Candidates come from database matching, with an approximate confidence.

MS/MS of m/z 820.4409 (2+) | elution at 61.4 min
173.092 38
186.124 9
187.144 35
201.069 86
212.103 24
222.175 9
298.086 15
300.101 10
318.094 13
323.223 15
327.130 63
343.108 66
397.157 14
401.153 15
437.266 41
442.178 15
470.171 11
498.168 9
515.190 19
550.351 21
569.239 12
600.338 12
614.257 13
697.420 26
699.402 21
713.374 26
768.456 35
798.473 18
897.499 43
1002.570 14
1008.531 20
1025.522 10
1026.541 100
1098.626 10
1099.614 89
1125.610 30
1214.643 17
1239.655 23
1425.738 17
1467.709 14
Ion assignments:
* 600.338 = y5
* 699.402 = y6 +V
* 798.473 = y7 +V
* 1002.570 = y9 +GF
* 1099.614 = y10 +P
* 1214.643 = y11 +D
* 1425.738 = y13 +PN
* 713.374 = y13 2+
* 187.144 = a2
* 327.130 = int. PND
ID: TIPNDPGFVVTLSNR(+10)
Assignment confidence: 0.99
Alternative assignments: -
PTMs: a heavy SILAC label on R15
Molecular formula: C66[13C]6H116N16[15N]4O23
Calculated mass: 1638.8605 Da
Precursor error: +4.1 ppm
Explained intensity: 29%
From protein: Ubiquitin carboxyl-terminal hydrolase 7 (USP7, Q93009)
Taxon: Homo sapiens
Observed mass: 1638.867 Da

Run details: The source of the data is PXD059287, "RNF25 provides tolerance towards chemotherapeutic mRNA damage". The sample analysed here came from Homo sapiens. The sample: strain: HAP1; material: cells; dose: 5 µM; time: 4 hours; extract: diGly (ubiquitin remnant) peptide enrichment. The proteins were cleaved with trypsin. MS instrument: Q Exactive Plus | fragmentation: HCD.